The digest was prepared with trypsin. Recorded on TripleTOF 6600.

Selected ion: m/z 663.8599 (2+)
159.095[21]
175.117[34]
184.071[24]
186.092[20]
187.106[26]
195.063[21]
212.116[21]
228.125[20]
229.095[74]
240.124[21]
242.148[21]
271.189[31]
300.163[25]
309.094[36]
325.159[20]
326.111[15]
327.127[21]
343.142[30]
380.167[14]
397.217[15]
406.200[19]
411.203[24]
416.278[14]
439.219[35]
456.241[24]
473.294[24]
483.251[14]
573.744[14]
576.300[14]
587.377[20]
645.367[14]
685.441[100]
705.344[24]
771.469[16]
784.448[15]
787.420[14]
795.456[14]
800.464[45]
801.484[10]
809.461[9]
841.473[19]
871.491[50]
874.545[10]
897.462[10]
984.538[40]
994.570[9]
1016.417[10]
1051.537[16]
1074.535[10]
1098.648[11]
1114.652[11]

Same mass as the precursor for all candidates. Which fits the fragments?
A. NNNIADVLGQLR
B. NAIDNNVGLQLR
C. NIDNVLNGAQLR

Which one? A, NNNIADVLGQLR. Matches among the b and y ions: 7 for A, 2 for B and 1 for C.

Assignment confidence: 0.99
Assigned peaks: 175.117: y1+ | 473.294: y4+ | 685.441: y6+ | 800.464: y7+ | 871.491: y8+ | 1098.648: y10+ | 229.095: b2+ | 343.142: b3+ | 326.111: b3-NH3+